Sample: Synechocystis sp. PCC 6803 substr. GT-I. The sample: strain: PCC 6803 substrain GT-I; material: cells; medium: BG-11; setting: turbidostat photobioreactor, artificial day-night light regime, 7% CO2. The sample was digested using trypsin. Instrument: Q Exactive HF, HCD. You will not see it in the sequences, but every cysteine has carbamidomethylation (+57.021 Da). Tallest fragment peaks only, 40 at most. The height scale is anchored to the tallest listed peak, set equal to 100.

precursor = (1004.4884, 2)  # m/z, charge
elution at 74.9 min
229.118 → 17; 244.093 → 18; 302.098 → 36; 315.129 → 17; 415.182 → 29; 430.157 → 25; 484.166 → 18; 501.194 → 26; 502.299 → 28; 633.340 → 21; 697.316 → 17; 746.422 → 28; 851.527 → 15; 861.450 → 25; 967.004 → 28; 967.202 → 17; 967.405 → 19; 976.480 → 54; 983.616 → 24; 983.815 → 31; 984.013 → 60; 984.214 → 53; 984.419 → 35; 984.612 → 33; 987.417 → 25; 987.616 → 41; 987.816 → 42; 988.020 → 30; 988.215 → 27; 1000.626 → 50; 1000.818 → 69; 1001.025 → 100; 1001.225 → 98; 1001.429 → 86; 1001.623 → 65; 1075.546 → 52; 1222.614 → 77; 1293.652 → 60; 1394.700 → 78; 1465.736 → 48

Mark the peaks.
229.118 b2
302.098 int(N(deam)AD)
315.129 int(ADQ)
415.182 b4
430.157 int(N(deam)ADQ)
502.299 y4
633.340 y5
697.316 b7-H2O
746.422 y6
861.450 y7
976.480 y8
1075.546 y9
1222.614 y10
1293.652 y11
1394.700 y12
1465.736 y13

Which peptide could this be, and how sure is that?
1) IN(deam)ADQATAFVDDLMNQIK: near certain

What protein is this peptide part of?
Slr0058 protein (slr0058, Q55149), residues 73 to 90.

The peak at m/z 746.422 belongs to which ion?
The ion observed at m/z 746.422 is y6. It represents the last 6 residues (LMNQIK), charge 1+.

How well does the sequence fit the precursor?
The error is +0.2 ppm, given a calculated m/z of 1004.4882.

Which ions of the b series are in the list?
b2 and b4.